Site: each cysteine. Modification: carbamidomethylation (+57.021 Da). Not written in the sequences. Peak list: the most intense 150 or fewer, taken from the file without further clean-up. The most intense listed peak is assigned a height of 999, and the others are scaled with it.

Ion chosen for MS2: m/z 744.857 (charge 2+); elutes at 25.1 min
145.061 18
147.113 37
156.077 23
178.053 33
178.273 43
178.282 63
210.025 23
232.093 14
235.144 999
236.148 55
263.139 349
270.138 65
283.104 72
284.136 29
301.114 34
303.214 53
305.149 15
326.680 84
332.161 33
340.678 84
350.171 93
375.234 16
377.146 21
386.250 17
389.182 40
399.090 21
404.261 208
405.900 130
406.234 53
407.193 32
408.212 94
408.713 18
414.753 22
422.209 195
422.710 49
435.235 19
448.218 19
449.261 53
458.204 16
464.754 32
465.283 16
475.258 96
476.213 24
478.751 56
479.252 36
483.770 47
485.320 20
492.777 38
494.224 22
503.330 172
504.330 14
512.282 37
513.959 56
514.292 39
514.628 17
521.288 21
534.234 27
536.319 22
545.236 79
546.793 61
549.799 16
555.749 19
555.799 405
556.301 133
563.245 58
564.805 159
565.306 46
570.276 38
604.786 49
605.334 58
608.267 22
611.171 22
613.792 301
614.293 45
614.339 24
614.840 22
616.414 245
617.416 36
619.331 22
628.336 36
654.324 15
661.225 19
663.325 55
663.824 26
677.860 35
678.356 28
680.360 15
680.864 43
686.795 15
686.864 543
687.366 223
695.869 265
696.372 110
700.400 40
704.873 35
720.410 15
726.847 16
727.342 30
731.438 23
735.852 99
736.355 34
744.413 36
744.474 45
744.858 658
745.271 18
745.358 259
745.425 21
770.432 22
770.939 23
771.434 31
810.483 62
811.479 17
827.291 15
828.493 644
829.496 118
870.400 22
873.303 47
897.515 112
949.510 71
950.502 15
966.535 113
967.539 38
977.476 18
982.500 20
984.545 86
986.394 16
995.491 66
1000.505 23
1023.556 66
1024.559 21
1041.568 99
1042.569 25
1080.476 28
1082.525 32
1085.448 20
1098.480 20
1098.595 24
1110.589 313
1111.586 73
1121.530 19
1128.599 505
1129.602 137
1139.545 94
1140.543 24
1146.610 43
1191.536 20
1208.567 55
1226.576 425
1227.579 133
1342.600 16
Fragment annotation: internal SG = 145.06, y1 = 147.11, internal SGS = 232.09, a2 = 235.14, a2 M+1 = 236.15, b2 = 263.14, y2 = 303.21, b3-H2O = 332.16, b3 = 350.17, y3-H2O = 386.25, b4-H2O = 389.18, internal SGSS[Phospho] = 399.09, y3 = 404.26, y7-NH3^2+ = 406.23, b4 = 407.19, y7^2+ = 414.75, y8-H3PO4^2+ = 449.26, b5-H2O = 476.21, y4-H2O = 485.32, y9-H3PO4^2+ = 492.78, b5 = 494.22, y4 = 503.33, y4 M+1 = 504.33, y10-H3PO4^2+ = 521.29, b6-H3PO4 = 563.25, y11-H3PO4^2+ = 564.81, y11-H3PO4^2+ M+1 = 565.31, y10^2+ = 570.28, y11-H2O^2+ = 604.79, y11^2+ = 613.79, y11^2+ M+1 = 614.29, y12-H3PO4^2+ = 614.34, y12-H3PO4^2+ M+1 = 614.84, y5 = 616.41, y5 M+1 = 617.42, y12-H2O^2+ = 654.32, b6 = 661.23, y12^2+ = 663.33, y12^2+ M+1 = 663.82, prec-H3PO4^2+ = 695.87, prec-H3PO4^2+ M+1 = 696.37, y6 = 731.44, prec-H2O^2+ = 735.85, prec-H2O^2+ M+1 = 736.36, prec^2+ = 744.86, prec^2+ M+1 = 745.36, y7-H2O = 810.48, y7-H2O M+1 = 811.48, y7 = 828.49, y7 M+1 = 829.50, b8 = 873.30, y8-H3PO4 = 897.52, y8-H2O = 977.48, y9-H3PO4 = 984.55, b9 = 986.39, y8 = 995.49, y10-H3PO4 = 1041.57, y10-H3PO4 M+1 = 1042.57, y9 = 1082.53, b10 = 1085.45, y10-H2O = 1121.53, y11-H3PO4 = 1128.60, y11-H3PO4 M+1 = 1129.60, y10 = 1139.55, y10 M+1 = 1140.54, y11-H2O = 1208.57, y11 = 1226.58, y11 M+1 = 1227.58, b12 = 1342.60
Leading candidate: YVSGSS[Phospho]PDLVTRK
Conf.: 0.99
Other possibilities: none close
Backbone bonds with an ion: 12 of 12
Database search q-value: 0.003
Measured neutral mass: 1487.699 Da
Stretches of unproven order: none

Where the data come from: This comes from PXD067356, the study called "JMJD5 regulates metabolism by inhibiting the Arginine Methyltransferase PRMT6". The study's record names Homo sapiens and Mus musculus. The sample: genotype: JMJD5 catalytically dead mutant. Digestion was done with trypsin. The mass spectrometer used was Orbitrap Fusion Lumos, with HCD as the fragmentation method.